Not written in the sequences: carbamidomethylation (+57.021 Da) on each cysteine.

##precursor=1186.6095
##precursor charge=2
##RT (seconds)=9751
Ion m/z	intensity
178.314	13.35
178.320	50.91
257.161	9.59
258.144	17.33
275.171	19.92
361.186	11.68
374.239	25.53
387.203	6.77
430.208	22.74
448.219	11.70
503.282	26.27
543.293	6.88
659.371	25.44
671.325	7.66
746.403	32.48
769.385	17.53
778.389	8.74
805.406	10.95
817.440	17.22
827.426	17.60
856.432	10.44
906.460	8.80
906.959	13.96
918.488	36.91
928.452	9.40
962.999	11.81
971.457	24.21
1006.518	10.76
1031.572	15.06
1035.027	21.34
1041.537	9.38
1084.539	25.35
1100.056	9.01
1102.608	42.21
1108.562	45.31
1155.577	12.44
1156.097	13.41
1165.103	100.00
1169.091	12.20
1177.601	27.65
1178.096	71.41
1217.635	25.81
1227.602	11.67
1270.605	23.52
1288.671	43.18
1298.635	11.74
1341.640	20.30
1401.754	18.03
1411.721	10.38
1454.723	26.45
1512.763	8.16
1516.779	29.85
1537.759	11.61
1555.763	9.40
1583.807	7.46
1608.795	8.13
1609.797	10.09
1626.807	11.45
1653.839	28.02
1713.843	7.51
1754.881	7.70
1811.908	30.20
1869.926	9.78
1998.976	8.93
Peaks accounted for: 257.161 -> y(2)-H2O; 258.144 -> y(2)-NH3; 275.171 -> y(2); 361.186 -> b(3); 374.239 -> y(3); 430.208 -> b(4)-H2O; 448.219 -> b(4); 503.282 -> y(4); 543.293 -> b(5)-H2O; 659.371 -> y(6); 671.325 -> b(13)++; 746.403 -> y(7); 769.385 -> b(15)-H2O++; 778.389 -> b(15)++; 817.440 -> y(8); 827.426 -> y(16)++; 856.432 -> b(8); 906.460 -> y(18)++; 906.959 -> y(18)++ isotope; 918.488 -> y(9); 962.999 -> y(19)++; 971.457 -> b(9); 1006.518 -> y(20)++; 1031.572 -> y(10); 1035.027 -> y(21)++; 1084.539 -> b(10); 1100.056 -> y(22)-NH3++; 1102.608 -> y(11); 1108.562 -> y(22)++; 1155.577 -> b(11); 1177.601 -> prec-H2O++; 1178.096 -> prec-NH3++; 1217.635 -> y(12); 1270.605 -> b(12); 1288.671 -> y(13); 1341.640 -> b(13); 1401.754 -> y(14); 1454.723 -> b(14); 1516.779 -> y(15); 1537.759 -> b(15)-H2O; 1555.763 -> b(15); 1608.795 -> b(16)-H2O; 1609.797 -> b(16)-H2O isotope; 1626.807 -> b(16); 1653.839 -> y(16); 1713.843 -> b(17); 1754.881 -> y(17); 1811.908 -> y(18); 1869.926 -> b(19); 1998.976 -> b(20)
Plausible peptides:
1. [Carbamyl]-LFGSIGTHDIADALTASGVEVQK - 40%
2. other - 60%
Neutral mass: 2371.204 Da

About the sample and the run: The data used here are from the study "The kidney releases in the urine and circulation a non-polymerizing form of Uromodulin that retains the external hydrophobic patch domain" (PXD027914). Digest: trypsin. Spectra were acquired by HCD fragmentation.